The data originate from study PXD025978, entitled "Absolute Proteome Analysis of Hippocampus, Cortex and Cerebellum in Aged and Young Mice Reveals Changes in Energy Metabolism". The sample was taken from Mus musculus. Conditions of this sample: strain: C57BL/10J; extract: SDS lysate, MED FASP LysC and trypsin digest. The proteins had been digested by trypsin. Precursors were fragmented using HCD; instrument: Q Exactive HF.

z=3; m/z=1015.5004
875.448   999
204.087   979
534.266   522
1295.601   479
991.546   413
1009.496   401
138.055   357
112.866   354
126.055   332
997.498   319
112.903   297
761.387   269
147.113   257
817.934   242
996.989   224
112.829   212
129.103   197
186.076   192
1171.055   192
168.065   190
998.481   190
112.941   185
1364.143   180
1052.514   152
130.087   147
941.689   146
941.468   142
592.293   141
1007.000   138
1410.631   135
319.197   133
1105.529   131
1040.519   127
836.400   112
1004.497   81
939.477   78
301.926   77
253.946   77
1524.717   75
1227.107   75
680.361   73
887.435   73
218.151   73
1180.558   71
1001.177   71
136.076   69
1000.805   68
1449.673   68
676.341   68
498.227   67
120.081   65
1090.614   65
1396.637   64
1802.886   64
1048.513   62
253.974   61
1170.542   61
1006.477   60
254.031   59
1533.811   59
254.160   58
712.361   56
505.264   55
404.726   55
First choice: PRPTRAEGSDVANAVLDGADCIMLSGETAK
ID confidence: 0.99
Competing matches: n/a
Chemical formula: C125H210N38O46S2; Error: +3.0 ppm; Share of listed intensity explained: 46%; Backbone bonds with an ion: 16 of 29; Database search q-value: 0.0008; Protein's organism: Mus musculus; Precursor neutral mass: 3043.479 Da
Interpreted peaks:
  147.113 y1
  218.151 y2
  319.197 y3
  505.264 y5
  592.293 y6
  1052.514 y10
  1295.601 y13
  1410.631 y14
  254.160 b2
  404.726 b7++
  534.266 b10++
  676.341 b13++
  761.387 b15++
  817.934 b16++
  875.448 b17++
  939.477 b19++
  996.989 b20++
  1048.513 b21++
  1170.542 b23++
  1227.107 b24++
  1449.673 b29++
  129.103 y1-H2O
  130.087 y1-NH3
  1009.496 parent-H2O+++
  997.498 b20++ 13C